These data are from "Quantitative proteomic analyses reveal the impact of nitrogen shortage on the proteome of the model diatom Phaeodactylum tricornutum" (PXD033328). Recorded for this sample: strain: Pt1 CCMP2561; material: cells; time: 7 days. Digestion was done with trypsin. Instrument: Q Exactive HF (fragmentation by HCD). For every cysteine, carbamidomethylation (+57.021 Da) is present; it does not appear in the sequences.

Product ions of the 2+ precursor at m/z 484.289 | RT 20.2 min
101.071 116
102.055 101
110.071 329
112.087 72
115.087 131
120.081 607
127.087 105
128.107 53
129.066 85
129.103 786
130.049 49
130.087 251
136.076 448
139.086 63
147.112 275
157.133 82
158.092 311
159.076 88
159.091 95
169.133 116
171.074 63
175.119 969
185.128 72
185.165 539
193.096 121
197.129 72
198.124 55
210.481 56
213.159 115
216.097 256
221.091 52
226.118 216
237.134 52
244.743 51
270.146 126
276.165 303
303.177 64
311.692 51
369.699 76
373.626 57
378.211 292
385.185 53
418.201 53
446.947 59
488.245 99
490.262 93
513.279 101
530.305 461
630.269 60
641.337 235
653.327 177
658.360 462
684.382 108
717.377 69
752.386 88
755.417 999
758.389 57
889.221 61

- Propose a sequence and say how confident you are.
    VLPQNLQR: almost certain, 99%

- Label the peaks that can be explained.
  imm(Q) at 101.071, imm(R-NH3) at 112.087, y1-NH3 at 158.092, y1 at 175.119, a2 at 185.165, PQ-CO internal at 198.124, b2 at 213.159, PQ internal at 226.118, y2 at 303.177, y6-NH3++ at 369.699, y6++ at 378.211, y4-NH3 at 513.279, y4 at 530.305, y5-NH3 at 641.337, y5 at 658.360, y6 at 755.417

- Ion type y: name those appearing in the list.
  y1, y2, y4, y5 and y6.

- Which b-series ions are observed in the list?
  b2.

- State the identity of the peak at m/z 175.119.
  m/z 175.119 = y1; the last residue (R), charge 1+.